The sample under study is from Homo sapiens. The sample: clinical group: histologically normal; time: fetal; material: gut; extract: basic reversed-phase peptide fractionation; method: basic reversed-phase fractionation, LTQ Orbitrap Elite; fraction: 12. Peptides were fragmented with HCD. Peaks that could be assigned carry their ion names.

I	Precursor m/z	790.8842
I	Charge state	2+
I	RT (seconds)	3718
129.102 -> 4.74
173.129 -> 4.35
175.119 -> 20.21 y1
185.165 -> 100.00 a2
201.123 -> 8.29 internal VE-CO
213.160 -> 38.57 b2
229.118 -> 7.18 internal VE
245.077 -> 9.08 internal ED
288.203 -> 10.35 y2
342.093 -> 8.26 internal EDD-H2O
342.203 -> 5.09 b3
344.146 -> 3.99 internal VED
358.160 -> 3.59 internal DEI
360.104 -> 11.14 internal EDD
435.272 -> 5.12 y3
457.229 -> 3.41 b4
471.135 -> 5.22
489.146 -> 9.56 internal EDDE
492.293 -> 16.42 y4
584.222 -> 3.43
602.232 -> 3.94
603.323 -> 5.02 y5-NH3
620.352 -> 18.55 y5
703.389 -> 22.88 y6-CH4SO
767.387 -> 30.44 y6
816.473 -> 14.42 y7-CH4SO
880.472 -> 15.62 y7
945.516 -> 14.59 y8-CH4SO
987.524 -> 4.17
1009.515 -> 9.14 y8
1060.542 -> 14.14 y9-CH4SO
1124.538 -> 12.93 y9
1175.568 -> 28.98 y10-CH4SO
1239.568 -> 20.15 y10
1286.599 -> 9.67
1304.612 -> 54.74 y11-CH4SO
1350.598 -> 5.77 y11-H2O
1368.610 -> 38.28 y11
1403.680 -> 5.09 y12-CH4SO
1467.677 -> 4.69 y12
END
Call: LVEDDEIM[Oxidation]QGFIR (confidence 99%)
Modifications: oxidation on M8; Calculated monoisotopic mass: 1579.7552 Da; Source protein: Glycodelin (PAEP, P09466); Protein positions: 144-156; Species: Homo sapiens; Order not shown by the fragments: none